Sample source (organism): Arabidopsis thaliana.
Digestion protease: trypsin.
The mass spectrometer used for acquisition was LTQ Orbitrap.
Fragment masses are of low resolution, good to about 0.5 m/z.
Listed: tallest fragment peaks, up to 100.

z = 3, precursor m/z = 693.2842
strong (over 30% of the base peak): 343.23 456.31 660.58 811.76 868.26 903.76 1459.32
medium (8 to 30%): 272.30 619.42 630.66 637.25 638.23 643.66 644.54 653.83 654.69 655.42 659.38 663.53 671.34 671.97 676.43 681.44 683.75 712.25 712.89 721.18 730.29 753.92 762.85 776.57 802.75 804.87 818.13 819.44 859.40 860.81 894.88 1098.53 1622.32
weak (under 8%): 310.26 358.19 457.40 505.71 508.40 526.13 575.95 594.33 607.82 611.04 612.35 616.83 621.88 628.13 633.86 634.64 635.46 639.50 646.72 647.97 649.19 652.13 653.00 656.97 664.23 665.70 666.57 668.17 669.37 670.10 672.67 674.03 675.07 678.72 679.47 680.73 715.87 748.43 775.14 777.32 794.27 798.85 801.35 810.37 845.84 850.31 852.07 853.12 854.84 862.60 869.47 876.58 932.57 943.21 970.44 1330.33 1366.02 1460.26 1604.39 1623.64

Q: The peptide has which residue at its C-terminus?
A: R, arginine.

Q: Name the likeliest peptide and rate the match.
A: AANTPAEYDS(ph)DDEYLAPR, probability 0.99

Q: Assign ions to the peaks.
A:
| m/z | ion |
|---|---|
| 868.26 | b15^2 |
| 811.76 | b14^2 |
| 343.23 | y3 |
| 456.31 | y4 |
| 903.76 | b16^2 or b17-H3PO4^2 |
| 660.58 | parent-H3PO4^3 |
| 1459.32 | b13 |
| 802.75 | b14-H2O^2 |
| 860.81 | y14^2 |
| 619.42 | y5 |
| 859.40 | b15-H2O^2 |
| 655.42 | b7 |
| 712.25 | y11^2 |
| 637.25 | b7-H2O |
| 272.30 | y2 |
| 681.44 | b13-H3PO4^2 |
| 730.29 | b13^2 |
| 894.88 | b16-H2O^2 |
| 721.18 | b13-H2O^2 |
| 819.44 | b15-H3PO4^2 |
| 630.66 | y10^2 |
| 663.53 | y11-H3PO4^2 |
| 638.23 | b7-H2O+i |
| 762.85 | b14-H3PO4^2 |
| 1460.26 | b13+i |
| 358.19 | b4 |
| 457.40 | y4+i |
| 665.70 | b12^2 |
| 862.60 | y15-H3PO4^2 |
| 748.43 | y6 |
| 854.84 | b16-H3PO4^2 |
| 801.35 | b8-NH3 |
| 1330.33 | b12 |
| 616.83 | b12-H3PO4^2 |
| 1623.64 | y13 |

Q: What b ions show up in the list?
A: b4, b7, b12, b13, b14 and b15.

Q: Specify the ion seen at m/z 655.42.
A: m/z 655.42 is identified as b7, representing the first 7 residues (AANTPAE), charge 1+.

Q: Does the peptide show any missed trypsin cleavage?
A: There are none.